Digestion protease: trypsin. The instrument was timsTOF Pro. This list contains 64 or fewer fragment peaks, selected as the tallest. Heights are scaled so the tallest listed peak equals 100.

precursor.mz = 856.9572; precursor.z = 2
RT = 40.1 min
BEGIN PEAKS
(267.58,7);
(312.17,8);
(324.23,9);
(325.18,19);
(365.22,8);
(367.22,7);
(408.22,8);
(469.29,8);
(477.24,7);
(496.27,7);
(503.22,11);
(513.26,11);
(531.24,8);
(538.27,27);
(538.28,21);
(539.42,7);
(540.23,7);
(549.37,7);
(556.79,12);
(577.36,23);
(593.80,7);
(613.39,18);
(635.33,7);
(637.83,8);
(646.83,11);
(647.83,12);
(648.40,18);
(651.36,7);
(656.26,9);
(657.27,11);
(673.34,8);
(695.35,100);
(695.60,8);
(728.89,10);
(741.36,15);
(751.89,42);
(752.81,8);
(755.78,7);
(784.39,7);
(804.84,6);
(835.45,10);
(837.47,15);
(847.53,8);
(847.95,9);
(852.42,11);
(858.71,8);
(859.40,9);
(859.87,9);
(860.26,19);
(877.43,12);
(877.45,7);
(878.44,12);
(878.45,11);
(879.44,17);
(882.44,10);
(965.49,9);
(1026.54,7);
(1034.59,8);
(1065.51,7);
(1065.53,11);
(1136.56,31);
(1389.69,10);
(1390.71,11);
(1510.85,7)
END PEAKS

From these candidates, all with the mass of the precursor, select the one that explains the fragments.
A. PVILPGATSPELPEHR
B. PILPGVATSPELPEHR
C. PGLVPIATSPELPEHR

B: PILPGVATSPELPEHR.

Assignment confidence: 0.99
Fragment matches: 312.17 (y2+); 324.23 (b3+); 325.18 (int(PGVA)); 477.24 (int(LPEH)); 513.26 (int(PGVATS)); 538.28 (y4+); 577.36 (b6+); 637.83 (y12-H2O++); 646.83 (y12++); 648.40 (b7+); 651.36 (y5+); 695.35 (y13++); 751.89 (y14++); 847.95 (precursor-H2O++); 877.45 (y7+); 1065.53 (y9+); 1136.56 (y10+); 1389.69 (y13+); 1390.71 (y13+ isotope)